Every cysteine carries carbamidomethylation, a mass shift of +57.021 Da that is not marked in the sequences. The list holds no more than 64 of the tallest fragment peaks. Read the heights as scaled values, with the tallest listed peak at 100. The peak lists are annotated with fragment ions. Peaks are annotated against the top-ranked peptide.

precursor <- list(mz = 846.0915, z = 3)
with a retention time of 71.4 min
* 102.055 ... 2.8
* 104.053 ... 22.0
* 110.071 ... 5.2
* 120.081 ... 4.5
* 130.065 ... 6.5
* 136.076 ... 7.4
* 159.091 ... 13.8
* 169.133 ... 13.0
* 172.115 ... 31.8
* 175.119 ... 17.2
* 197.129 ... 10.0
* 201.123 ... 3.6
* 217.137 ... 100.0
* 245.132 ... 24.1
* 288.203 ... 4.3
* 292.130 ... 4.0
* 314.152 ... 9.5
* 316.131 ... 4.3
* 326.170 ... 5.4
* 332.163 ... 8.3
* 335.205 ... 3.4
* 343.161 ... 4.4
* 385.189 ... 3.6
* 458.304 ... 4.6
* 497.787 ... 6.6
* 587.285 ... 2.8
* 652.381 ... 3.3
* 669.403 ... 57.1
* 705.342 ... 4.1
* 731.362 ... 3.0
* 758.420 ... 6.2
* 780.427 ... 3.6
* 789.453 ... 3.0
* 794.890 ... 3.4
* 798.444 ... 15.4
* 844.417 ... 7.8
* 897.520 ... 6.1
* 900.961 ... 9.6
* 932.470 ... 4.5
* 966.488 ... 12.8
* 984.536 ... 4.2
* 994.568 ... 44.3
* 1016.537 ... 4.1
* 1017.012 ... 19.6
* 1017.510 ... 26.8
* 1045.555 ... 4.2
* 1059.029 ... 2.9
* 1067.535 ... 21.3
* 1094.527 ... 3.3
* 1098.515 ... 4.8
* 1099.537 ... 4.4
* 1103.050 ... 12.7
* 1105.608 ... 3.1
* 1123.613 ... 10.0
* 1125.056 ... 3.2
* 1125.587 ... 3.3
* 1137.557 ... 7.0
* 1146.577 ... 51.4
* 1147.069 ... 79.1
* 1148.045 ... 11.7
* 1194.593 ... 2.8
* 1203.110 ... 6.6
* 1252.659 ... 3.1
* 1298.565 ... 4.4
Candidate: none found
Observed mass: 2535.253 Da

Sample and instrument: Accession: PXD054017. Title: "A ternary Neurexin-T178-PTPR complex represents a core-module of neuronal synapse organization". The study's record names Mus musculus and Rattus norvegicus. Digestion: trypsin.